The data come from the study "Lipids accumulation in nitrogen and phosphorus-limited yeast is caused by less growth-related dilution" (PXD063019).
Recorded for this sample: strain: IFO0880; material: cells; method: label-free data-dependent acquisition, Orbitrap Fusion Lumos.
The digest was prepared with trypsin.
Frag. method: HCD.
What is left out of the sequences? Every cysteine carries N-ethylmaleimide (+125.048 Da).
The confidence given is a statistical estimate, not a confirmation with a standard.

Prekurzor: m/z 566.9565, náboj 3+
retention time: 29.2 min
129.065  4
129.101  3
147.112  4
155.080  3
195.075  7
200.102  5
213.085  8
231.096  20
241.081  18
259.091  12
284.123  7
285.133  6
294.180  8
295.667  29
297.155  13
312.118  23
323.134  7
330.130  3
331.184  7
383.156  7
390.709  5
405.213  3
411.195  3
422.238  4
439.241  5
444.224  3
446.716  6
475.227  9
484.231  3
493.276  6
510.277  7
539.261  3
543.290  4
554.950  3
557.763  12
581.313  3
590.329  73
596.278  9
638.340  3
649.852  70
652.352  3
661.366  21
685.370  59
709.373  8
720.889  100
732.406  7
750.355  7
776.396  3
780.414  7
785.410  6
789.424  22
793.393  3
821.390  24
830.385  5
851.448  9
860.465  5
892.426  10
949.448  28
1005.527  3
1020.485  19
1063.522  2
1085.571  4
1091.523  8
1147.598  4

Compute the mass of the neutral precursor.
That works out to 1697.848 Da: (m/z − 1.00728) × 3.

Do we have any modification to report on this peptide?
Yes. The peptide carries the following: deamidation on Q2.

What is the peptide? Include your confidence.
EQ(deam)AAGRPGAAGAAPAQFK
Confidence: 0.99

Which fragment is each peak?
- y1, 147.112
- y2, 294.180
- y3, 422.238
- y4, 493.276
- y5, 590.329
- y5++, 295.667
- y6, 661.366
- y6++, 331.184
- y7, 732.406
- y8, 789.424
- y9, 860.465
- y12, 1085.571
- y12++, 543.290
- y14++, 649.852
- y15++, 685.370
- y16++, 720.889
- y17++, 785.410
- b2, 259.091
- b3, 330.130
- b11++, 484.231
- y1-H2O, 129.101
- y3-NH3, 405.213
- b2-H2O, 241.081
- b3-H2O, 312.118
- b4-H2O, 383.156
- b6-H2O, 596.278
- b8-H2O, 750.355
- b9-H2O, 821.390
- b9-H2O++, 411.195
- b10-H2O, 892.426
- b10-H2O++, 446.716
- b11-H2O, 949.448
- b11-H2O++, 475.227
- b12-H2O, 1020.485
- b13-H2O, 1091.523
- a2, 231.096
- internal AG, 129.065
- internal PG, 155.080
- internal AQ, 200.102
- internal PAQ, 297.155
- internal PAQF, 444.224

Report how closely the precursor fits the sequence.
Calculation gives m/z 566.9568, hence an error of -0.5 ppm.